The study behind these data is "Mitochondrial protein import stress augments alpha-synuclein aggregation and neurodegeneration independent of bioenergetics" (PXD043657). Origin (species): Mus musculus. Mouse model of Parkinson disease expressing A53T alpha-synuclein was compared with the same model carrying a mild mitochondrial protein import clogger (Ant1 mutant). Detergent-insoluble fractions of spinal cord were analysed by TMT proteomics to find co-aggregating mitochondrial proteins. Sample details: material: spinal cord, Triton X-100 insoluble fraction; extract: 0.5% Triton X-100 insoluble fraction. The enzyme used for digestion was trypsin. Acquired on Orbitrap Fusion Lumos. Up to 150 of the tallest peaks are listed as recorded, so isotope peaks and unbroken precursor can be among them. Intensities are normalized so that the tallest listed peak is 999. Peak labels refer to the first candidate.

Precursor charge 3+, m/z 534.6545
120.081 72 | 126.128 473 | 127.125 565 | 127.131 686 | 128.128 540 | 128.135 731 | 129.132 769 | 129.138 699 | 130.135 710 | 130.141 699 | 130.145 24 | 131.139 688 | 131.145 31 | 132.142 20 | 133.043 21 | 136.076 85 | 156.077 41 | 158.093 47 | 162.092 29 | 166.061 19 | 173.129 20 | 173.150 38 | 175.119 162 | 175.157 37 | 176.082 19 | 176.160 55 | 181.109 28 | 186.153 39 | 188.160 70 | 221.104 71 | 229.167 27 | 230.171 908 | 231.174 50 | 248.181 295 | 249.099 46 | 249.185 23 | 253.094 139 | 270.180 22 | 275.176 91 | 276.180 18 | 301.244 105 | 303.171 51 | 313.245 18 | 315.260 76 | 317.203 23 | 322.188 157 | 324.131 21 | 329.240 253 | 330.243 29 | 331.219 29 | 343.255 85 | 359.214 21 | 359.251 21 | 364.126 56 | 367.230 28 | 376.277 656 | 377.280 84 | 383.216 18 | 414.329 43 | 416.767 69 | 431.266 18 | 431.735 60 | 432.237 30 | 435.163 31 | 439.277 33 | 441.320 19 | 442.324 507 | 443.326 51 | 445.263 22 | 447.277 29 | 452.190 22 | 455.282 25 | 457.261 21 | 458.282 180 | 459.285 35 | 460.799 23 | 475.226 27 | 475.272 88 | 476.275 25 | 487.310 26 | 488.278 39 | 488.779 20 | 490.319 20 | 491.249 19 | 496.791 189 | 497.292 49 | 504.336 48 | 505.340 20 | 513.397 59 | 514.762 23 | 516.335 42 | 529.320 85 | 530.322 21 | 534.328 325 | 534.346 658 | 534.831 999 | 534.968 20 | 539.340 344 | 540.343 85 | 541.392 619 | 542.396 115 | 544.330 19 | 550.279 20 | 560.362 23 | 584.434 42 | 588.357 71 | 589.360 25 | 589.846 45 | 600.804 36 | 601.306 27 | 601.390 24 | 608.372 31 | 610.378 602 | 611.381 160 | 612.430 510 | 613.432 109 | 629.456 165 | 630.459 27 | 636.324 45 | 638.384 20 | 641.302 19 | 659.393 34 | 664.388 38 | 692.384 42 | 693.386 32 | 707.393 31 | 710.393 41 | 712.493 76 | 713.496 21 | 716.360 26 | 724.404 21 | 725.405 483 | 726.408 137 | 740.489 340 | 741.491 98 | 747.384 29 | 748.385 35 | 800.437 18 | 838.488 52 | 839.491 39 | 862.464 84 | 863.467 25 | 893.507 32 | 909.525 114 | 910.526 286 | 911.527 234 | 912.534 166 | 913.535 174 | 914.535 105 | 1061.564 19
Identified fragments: reporter ion at 126.128, reporter ion at 127.125, reporter ion at 127.131, reporter ion at 128.128, reporter ion at 128.135, reporter ion at 129.132, reporter ion at 129.138, reporter ion at 130.135, reporter ion at 130.141, reporter ion at 130.145, reporter ion at 131.139, reporter ion at 131.145, reporter ion 13C at 132.142, immonium Y at 136.076, cleaved tag at 230.171, cleaved tag 13C at 231.174, HD internal at 253.094, a1 at 301.244, HDA internal at 324.131, b1 at 329.240, b1 13C at 330.243, y1-NH3 at 359.251, y1 at 376.277, y1 13C at 377.280, a2 at 414.329, y5²⁺ at 431.735, y5²⁺ 13C at 432.237, b6²⁺ at 439.277, b2 at 442.324, b2 13C at 443.326, AQHD internal at 452.190, b7-NH3²⁺ at 488.278, b7-NH3²⁺ 13C at 488.779, b7²⁺ at 496.791, b7²⁺ 13C at 497.292, a3 at 513.397, y2 at 539.340, y2 13C at 540.343, b3 at 541.392, b3 13C at 542.396, a4 at 584.434, y3 at 610.378, y3 13C at 611.381, b4 at 612.430, b4 13C at 613.432, y4-H2O at 707.393, a5 at 712.493, a5 13C at 713.496, y4 at 725.405, y4 13C at 726.408, b5 at 740.489, b5 13C at 741.491, y5 at 862.464, y5 13C at 863.467, y7 at 1061.564
Proposed peptides: {"[TMT6plex]-VLVAQHDAYK[TMT6plex]": "99%"}
Share of listed intensity explained: 67%; Bonds covered: 9 of 9; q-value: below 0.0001; Protein: Electron transfer flavoprotein subunit alpha, mitochondrial (Etfa, Q99LC5); Residues: 76-85; Order not shown by the fragments: none